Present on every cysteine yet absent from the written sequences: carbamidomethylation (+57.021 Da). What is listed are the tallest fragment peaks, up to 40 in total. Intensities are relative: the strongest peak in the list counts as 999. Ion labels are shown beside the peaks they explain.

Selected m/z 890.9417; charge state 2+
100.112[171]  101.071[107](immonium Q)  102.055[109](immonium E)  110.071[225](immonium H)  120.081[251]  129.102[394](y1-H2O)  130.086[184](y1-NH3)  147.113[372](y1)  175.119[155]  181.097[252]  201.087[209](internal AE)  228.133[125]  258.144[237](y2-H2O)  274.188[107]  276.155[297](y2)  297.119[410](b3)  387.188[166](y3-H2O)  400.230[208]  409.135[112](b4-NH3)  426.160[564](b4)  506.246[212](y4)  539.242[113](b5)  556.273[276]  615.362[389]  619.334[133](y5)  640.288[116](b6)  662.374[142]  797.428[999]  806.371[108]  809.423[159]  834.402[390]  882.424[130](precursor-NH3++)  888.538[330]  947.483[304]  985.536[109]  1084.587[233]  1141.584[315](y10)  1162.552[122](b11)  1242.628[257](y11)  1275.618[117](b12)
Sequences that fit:
* (-17.03)-QNAELTGHISQLTEEK - 0.99
Molecular formula: C75H121N21O29; Precursor mass error: +2.8 ppm; Intensity explained: 51%; From protein: A-kinase anchor protein 9 (AKAP9, Q99996); Position in protein: 3591-3606; Measured neutral mass: 1779.869 Da

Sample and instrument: The biological source of the sample is Homo sapiens. Sample details: run type: fraction series; strain: HCCLM3; material: cells; health: hepatocellular carcinoma; method: Q Exactive, data-dependent LC-MS/MS. Frag. method: HCD.